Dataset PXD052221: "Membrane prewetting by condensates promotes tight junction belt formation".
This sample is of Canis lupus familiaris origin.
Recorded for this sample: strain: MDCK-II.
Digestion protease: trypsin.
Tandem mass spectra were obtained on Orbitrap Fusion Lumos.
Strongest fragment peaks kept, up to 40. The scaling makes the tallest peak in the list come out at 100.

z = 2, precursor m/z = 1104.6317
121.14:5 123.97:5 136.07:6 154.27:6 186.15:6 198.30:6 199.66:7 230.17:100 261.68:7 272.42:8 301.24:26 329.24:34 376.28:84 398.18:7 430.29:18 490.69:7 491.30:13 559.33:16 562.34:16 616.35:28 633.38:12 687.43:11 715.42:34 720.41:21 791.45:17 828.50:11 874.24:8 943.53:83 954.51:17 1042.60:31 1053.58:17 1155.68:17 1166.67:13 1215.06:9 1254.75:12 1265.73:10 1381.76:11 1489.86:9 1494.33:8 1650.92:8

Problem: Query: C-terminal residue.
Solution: Lysine, symbol K.

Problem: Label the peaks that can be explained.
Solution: 376.28: y1+ | 491.30: y2+ | 562.34: y3+ | 633.38: y4+ | 720.41: y5+ | 791.45: y6+ | 954.51: y7+ | 1053.58: y8+ | 1166.67: y9+ | 1265.73: y10+ | 329.24: b1+ | 430.29: b2+ | 559.33: b3+ | 616.35: b4+ | 715.42: b5+ | 828.50: b6+ | 943.53: b7+ | 1042.60: b8+ | 1155.68: b9+ | 1254.75: b10+ | 301.24: a1+ | 687.43: a5+ | 136.07: immonium Y | 230.17: cleaved tag

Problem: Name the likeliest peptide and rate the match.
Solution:
- [+229.1629]-VTEGVLDVIVYASAADK[+229.1629]	99%

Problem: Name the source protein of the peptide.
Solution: RNA-binding protein 47 (RBM47, Q9XSR3), residues 176 to 192.

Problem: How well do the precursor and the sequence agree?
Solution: The error is +1.5 ppm, given a calculated m/z of 1104.6300.

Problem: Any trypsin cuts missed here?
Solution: None.